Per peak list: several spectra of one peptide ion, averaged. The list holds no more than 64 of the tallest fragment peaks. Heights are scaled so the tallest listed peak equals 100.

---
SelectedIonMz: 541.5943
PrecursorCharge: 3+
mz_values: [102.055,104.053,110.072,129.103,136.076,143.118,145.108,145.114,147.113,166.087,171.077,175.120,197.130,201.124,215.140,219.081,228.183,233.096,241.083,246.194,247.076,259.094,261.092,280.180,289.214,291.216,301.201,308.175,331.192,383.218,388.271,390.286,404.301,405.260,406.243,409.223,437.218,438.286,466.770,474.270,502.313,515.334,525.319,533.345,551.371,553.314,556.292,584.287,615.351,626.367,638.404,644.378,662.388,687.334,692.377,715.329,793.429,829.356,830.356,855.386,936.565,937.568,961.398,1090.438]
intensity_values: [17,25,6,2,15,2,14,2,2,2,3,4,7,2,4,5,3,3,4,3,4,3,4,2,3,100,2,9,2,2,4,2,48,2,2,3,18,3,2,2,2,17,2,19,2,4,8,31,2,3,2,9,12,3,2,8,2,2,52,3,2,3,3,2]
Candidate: [iTRAQ4plex]-YEFMDMEEIK[iTRAQ4plex] (0.99)
Chemical formula: C67[13C]6H111N13[15N]2O22S2
Order not shown by the fragments: none
Peak identities:
E immonium	102.055
M immonium	104.053
Y immonium	136.076
cleaved tag	145.108
internal-MD-CO	219.081
internal-ME-CO	233.096
internal-EE-H2O	241.083
internal-MD	247.076
internal-EE	259.094
internal-ME	261.092
a1	280.180
y1	291.216
b1	308.175
y2	404.301
a2	409.223
b2	437.218
y3-H2O	515.334
y3	533.345
a3	556.292
b3	584.287
y4-H2O	644.378
y4	662.388
a4	687.334
b4	715.329
y5	793.429
b5	830.356
b6	961.398
b7	1090.438

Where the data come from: Source organism: Plasmodium falciparum. Fragmentation was done with HCD.